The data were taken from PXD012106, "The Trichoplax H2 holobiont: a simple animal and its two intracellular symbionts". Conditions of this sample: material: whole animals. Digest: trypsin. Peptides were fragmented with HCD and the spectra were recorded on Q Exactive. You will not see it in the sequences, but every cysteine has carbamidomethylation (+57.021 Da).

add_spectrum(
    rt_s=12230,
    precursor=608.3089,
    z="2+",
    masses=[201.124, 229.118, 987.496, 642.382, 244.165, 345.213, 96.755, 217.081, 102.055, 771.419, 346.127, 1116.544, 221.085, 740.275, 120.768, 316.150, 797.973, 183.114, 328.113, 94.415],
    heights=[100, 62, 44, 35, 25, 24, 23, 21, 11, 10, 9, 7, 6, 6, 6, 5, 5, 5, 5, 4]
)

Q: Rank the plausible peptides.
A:
  VESEEPTVTPK - high

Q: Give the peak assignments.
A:
102.06,Imm-E
201.12,a2
217.08,int(ES)
229.12,b2
244.17,y2
316.15,b3
328.11,int(ESE-H2O)
345.21,y3
346.13,int(ESE)
642.38,y6
771.42,y7
987.50,y9
1116.54,y10

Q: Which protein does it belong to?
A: Myb-like domain-containing protein (TRIADDRAFT_51630, B3RK55, Trichoplax adhaerens), residues 117 to 127.

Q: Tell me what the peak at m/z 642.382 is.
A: The ion observed at m/z 642.382 is y6. It represents the last 6 residues (PTVTPK), charge 1+.

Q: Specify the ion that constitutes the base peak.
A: The m/z 201.124 peak is a2, meaning the first 2 residues (VE), charge 1+, minus CO.

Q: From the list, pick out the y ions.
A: y2, y3, y6, y7, y9 and y10.